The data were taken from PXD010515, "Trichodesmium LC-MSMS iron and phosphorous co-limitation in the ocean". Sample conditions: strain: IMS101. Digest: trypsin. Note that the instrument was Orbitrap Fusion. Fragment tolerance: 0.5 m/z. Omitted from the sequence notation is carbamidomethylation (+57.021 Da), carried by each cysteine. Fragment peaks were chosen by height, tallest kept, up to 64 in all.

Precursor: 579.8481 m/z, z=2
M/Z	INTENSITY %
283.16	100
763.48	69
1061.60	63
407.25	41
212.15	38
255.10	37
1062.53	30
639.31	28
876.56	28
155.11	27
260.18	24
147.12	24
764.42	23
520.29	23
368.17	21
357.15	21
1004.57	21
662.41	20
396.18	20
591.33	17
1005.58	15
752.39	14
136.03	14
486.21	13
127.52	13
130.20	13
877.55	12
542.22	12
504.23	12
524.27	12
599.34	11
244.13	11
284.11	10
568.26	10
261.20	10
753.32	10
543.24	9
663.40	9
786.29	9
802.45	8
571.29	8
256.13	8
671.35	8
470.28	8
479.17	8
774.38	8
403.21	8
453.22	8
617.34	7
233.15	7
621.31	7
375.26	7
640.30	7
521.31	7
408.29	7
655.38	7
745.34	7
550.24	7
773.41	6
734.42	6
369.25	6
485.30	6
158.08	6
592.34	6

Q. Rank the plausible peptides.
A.
1. PGGAITAALFLK: 99%

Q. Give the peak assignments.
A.
147.12	y1+
155.11	b2+
212.15	b3+
255.10	a4+
260.18	y2+
283.16	b4+
368.17	a5+
396.18	b5+
407.25	y3+
408.29	y3+ isotope
479.17	b6-H2O+
520.29	y4+
521.31	y4+ isotope
550.24	b7-H2O+
568.26	b7+
591.33	y5+
592.34	y5+ isotope
621.31	b8-H2O+
639.31	b8+
640.30	b8+ isotope
662.41	y6+
663.40	y6+ isotope
734.42	b9-H2O+
752.39	b9+
763.48	y7+
764.42	y7+ isotope
876.56	y8+
877.55	y8+ isotope
1004.57	y10+
1005.58	y10+ isotope
1061.60	y11+
1062.53	y11+ isotope